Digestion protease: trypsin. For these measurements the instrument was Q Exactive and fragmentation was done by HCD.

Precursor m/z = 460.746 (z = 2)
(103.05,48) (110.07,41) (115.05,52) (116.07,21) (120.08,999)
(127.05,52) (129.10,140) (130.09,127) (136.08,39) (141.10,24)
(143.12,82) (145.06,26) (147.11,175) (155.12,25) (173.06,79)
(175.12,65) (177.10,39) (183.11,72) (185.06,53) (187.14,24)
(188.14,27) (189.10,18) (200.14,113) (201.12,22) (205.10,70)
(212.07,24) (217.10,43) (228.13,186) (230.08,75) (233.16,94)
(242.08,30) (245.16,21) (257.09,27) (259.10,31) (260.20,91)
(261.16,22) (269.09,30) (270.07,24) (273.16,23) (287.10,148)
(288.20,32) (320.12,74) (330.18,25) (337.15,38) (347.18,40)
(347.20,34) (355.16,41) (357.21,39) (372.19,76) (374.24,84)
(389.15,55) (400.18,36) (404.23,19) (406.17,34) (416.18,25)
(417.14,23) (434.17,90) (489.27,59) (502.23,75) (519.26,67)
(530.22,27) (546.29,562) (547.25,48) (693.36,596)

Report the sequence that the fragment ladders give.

The precursor's neutral mass is 919.477 Da, given m/z 460.746 and charge 2+.

y series from the C-terminal end, starting value H2O + H+ (19.018):
y1 147.11: +128.09 = K
y2 260.20: +113.09 = L/I
y3 374.24: +114.04 = N
y4 489.27: +115.03 = D
y5 546.29: +57.02 = G
y6 693.36: +147.07 = F
Intact peptide (MH+) less the final y ion: 227.12 = maybe A + R, or L/I + N, or Q + V; order not shown

The b series is read from the N-terminus and starts from a proton (1.007):
b 115.05: +114.04 = a mass that would fit N, or G + G
b 228.13: +113.08 = L/I
b 547.25: +319.12 = an unresolved gap
From: last b ion; to: whole peptide (MH+ - H2O); difference: 355.22 = an unresolved gap

From these steps alone: (114.04 Da)LFGDNLK. Leu and Ile weigh the same, so both are written L.

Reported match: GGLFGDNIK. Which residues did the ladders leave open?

GG weighs 114.043, for the gap of 114.04.
The peptide's calculated mass is 919.476 Da.

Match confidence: near certain
Fragment ions: 120.08: immonium F, 693.36: y6, 546.29: y5, 228.13: b3, 147.11: y1, 287.10: int(GDN), 129.10: y1-H2O, 130.09: y1-NH3, 200.14: a3, 233.16: int(LF-CO), 260.20: y2, 434.17: int(FGDN), 374.24: y3, 173.06: int(GD), 230.08: int(DN), 320.12: int(FGD), 205.10: int(FG), 519.26: a6, 489.27: y4, 115.05: b2, 547.25: b6, 347.18: y6^2, 177.10: int(FG-CO), 357.21: y3-NH3, 400.18: int(GDNI), 145.06: int(GD-CO), 261.16: int(LF)